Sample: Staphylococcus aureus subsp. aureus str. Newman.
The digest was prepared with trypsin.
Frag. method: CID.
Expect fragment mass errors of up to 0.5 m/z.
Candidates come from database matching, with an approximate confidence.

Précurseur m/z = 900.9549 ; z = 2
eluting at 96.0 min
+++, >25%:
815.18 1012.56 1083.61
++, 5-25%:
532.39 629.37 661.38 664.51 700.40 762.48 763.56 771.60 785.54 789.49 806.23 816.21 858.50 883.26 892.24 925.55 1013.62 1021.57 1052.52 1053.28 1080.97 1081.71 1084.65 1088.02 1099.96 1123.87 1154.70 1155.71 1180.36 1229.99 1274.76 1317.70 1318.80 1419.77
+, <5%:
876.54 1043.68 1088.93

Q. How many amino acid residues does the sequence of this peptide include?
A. Its length is 18 residues.

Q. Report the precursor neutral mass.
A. M = (m/z − 1.00728) × 2 = 1799.895 Da.

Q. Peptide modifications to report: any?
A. The answer is no.

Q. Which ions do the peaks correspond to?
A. y6+ 532.39 | y7+ +E 661.38 | y8+ +T 762.48 | y9+ +Y 925.55 | y10+ +S 1012.56 | y11+ +A 1083.61 | y12+ +A 1154.70 | y13+ +Y 1317.70 | y16++ +PLT 815.18 | b8+ 789.49 | b9+ +S 876.54 | b6-H2O+ 629.37 | b7-H2O+ 700.40 | b8-H2O+ 771.60 | b9-H2O+ 858.50 | b10-H2O+ 1021.57 | precursor-H2O++ 892.24 | y8+ 13C 763.56 | y10+ 13C 1013.62 | y11+ 13C 1084.65 | y12+ 13C 1155.71

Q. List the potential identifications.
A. ATPLTYAASYTESLGGAK
Confidence in the match: very high
Runners-up: -

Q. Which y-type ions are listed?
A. y6, y7, y8, y9, y10, y11, y12, y13 and y16.

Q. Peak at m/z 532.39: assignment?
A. m/z 532.39 is assigned as y6+, that is, the last 6 residues (SLGGAK), charge 1+.

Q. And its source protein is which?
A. Tryptophan synthase beta chain (trpB, A6QGS4), residues 62 to 79.